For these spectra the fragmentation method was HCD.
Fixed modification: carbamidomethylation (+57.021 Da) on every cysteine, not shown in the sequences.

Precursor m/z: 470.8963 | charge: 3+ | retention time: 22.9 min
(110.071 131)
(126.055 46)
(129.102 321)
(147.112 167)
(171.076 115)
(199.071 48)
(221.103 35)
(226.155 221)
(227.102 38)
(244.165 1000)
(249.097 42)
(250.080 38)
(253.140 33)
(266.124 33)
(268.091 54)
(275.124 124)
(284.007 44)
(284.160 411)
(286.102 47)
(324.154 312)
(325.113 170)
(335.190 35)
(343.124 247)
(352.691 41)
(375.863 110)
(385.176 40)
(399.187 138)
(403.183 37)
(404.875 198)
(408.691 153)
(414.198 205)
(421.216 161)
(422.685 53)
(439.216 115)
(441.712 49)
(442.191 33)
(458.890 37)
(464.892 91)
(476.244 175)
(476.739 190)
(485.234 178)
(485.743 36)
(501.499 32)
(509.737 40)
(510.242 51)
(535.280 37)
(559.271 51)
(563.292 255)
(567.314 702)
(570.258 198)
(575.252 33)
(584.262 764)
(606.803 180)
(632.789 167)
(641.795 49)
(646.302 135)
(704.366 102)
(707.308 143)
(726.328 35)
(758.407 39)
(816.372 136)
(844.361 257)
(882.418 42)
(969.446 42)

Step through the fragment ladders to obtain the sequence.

The precursor at m/z 470.8963, charge 3+, has a neutral mass of 1409.667 Da.

The y series goes from the C-terminus, and its starting value is water plus a proton (19.018):
y1 147.112: +128.094 = K
y2 244.165: +97.053 = P
y? 567.314: +323.149 = a gap consistent with H + W
y? 704.366: +137.052 = H
MH+ - last y ion: 706.31 = residues not identified by this step

Series: b; read from: N-terminus; start: a proton (1.007):
b? 199.071: +198.064 = residues not identified by this step
b? 286.102: +87.031 = S
b? 343.124: +57.022 = G
b? 442.191: +99.067 = V
b? 570.258: +128.067 = Q
b? 707.308: +137.050 = H
b? 844.361: +137.053 = H

These singly charged ions give only part of the sequence: [gap 198.064]SGVQHH[gap 323.149]PK.

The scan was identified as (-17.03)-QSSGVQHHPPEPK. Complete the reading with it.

The gap of 198.064 is (-17.03)-QS, calculated 198.064.
The gap of 323.149 is PPE, calculated 323.148.
Total: 1409.669 Da calculated, 1409.667 Da from the precursor.

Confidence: confident, 99%
Assignments: y2 at 244.165; b11^2 at 584.262; y5 at 567.314; y5^2 at 284.160; y1-H2O at 129.102; internal PPE at 324.154; b8 at 844.361; y10^2 at 563.292; b4 at 343.124; y2-H2O at 226.155; a5 at 414.198; b6 at 570.258; y11^3 at 404.875; y8-NH3^2 at 476.739; y11^2 at 606.803; y8-H2O^2 at 476.244; b4-H2O at 325.113; b12^2 at 632.789; y1 at 147.112; y7^2 at 421.216; b7 at 707.308; a8 at 816.372; imm(H) at 110.071; internal HH at 275.124; a2 at 171.076; y10^3 at 375.863; y6 at 704.366; precursor-H2O^3 at 464.892; b3-H2O at 268.091; b8^2 at 422.685; b2 at 199.071; b3 at 286.102; y6^2 at 352.691; internal PE at 227.102; internal QHH at 403.183; b5 at 442.191; b11-H2O^2 at 575.252; internal QH at 266.124